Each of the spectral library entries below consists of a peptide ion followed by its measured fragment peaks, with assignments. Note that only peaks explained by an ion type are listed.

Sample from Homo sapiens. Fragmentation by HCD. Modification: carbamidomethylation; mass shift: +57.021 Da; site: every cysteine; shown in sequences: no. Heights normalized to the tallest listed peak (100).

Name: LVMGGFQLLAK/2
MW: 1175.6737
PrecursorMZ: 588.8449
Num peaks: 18
120.081 29 imm F
129.103 14 y1-18
130.087 7 y1-17
147.113 9 y1
185.165 100 a2
189.070 5 int MG
201.123 5 y2-17
213.160 44 b2
218.150 8 y2
246.091 4 int MGG
331.234 8 y3
390.177 5 int GGFQ
444.317 10 y4
482.768 4 y9^2+
776.468 17 y7
833.489 60 y8
964.530 89 y9
1063.599 5 y10
Assignment confidence: 0.99

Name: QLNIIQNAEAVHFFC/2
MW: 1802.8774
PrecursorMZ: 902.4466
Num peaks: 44
101.071 24 a1
110.072 37 imm H
120.081 10 imm F
179.048 24 y1
200.139 23 int LN-28
214.155 68 a2
224.140 18 b2-18
225.124 19 b2-17
228.135 39 int LN
242.150 70 b2
285.135 30 int HF
308.172 6 int AVH
326.117 15 y2
338.183 25 b3-18
339.166 98 b3-17
341.219 23 int LNI
356.193 97 b3
432.203 5 int HFF
441.283 21 a4
451.266 28 b4-18
452.251 59 b4-17
455.243 6 int AVHF
469.276 73 b4
473.187 6 y3
565.334 18 b5-17
582.361 15 b5
610.245 100 y4
657.350 29 b12-18^2+
692.415 6 b6-18
709.311 25 y5
730.891 22 b13-18^2+
731.381 17 b13-17^2+
780.357 30 y6
893.442 31 precursor-18^2+
909.391 19 y7
980.427 20 y8
1094.478 42 y9
1176.635 12 b11-18
1204.510 7 y10-18
1205.508 51 y10-17
1222.530 40 y10
1314.688 6 b12-17
1335.616 56 y11
1562.738 24 y13
Assignment confidence: 0.99

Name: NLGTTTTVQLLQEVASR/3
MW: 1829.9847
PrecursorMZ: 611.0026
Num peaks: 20
173.129 90 int TV-28
175.119 33 y1
183.113 23 int TV-18
200.140 82 a2
201.124 25 int TV
228.135 43 b2
242.150 22 int QL
262.152 28 y2
333.189 44 y3
336.177 18 y6-18^2+
432.257 62 y4
513.295 18 y9-18^2+
561.300 83 y5
671.341 36 b7-18
770.409 24 b8-18
802.443 100 y7
898.473 15 b9-18
915.529 66 y8
1029.557 14 b10
1043.585 44 y9
Assignment confidence: 0.99